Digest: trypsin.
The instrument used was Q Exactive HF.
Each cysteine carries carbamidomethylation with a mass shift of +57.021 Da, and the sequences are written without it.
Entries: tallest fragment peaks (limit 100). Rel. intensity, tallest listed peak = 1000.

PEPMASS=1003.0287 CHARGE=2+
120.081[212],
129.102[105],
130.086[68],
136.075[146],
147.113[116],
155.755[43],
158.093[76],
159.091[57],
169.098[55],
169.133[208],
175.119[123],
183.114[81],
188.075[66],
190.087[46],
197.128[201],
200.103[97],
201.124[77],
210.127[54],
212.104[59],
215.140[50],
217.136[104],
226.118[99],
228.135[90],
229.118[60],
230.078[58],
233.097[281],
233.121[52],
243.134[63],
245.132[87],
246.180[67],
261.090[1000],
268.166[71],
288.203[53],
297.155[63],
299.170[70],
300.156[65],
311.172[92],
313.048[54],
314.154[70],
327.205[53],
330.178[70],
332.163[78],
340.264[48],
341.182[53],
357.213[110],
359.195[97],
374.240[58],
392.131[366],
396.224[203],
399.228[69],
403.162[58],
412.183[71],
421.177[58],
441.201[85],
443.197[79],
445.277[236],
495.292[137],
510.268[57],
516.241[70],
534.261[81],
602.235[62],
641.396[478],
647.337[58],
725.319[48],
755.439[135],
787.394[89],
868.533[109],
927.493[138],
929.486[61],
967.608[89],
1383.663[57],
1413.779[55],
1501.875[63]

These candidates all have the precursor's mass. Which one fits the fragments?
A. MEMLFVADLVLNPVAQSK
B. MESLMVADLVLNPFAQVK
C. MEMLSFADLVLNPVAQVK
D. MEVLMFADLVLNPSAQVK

C
Compare the matched b and y ions: 3 for A, 5 for B, 9 for C and 5 for D.

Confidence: 99%
Peaks accounted for: F immonium = 120.081; y1-H2O = 129.102; y1-NH3 = 130.086; y1 = 147.113; int. PV-CO = 169.133; int. LS-H2O = 183.114; int. PV = 197.128; int. AQ = 200.103; int. LS = 201.124; int. NP = 212.104; int. ML-CO = 217.136; int. LN = 228.135; int. DL = 229.118; a2 = 233.097; int. ML = 245.132; y2 = 246.180; b2 = 261.090; int. PVA = 268.166; int. VAQ = 299.170; int. ADL = 300.156; int. NPV = 311.172; int. MLS-H2O = 314.154; int. VLN = 327.205; int. MLS = 332.163; y3-NH3 = 357.213; y3 = 374.240; b3 = 392.131; int. PVAQ = 396.224; y4 = 445.277; int. PVAQV = 495.292; y6 = 641.396; y7 = 755.439; y8 = 868.533